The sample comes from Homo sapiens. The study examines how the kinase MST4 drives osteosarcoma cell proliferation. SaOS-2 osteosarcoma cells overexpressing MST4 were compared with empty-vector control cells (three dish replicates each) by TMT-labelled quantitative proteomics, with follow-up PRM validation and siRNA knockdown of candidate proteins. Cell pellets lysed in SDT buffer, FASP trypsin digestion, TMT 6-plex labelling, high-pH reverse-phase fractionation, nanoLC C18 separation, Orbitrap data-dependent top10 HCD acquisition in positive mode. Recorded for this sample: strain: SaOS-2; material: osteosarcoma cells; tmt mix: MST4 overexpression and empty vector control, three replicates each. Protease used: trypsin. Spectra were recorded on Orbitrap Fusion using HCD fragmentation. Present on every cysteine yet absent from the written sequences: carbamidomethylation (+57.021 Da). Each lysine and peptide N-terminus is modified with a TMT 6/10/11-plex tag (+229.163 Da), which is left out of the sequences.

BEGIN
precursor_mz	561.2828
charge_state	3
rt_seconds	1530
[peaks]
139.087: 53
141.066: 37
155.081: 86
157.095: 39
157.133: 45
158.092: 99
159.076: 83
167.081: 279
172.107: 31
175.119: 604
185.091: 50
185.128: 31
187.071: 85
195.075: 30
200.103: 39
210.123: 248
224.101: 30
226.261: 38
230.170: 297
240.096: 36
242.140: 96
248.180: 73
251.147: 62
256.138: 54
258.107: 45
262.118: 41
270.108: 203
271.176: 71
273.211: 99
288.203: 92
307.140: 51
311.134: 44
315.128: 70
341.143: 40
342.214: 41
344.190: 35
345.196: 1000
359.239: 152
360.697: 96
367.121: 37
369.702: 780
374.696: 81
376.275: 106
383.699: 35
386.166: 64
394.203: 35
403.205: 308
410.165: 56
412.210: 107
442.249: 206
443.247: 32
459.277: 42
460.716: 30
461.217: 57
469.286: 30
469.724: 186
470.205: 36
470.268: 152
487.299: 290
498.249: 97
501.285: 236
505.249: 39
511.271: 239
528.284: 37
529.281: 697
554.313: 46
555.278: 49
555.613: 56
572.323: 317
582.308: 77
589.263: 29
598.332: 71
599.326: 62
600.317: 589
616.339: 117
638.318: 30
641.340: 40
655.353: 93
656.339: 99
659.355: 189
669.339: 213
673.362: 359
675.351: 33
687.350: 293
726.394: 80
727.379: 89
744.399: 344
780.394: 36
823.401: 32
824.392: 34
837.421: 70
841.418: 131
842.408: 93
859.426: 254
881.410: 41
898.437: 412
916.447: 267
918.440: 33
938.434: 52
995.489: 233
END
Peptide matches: none found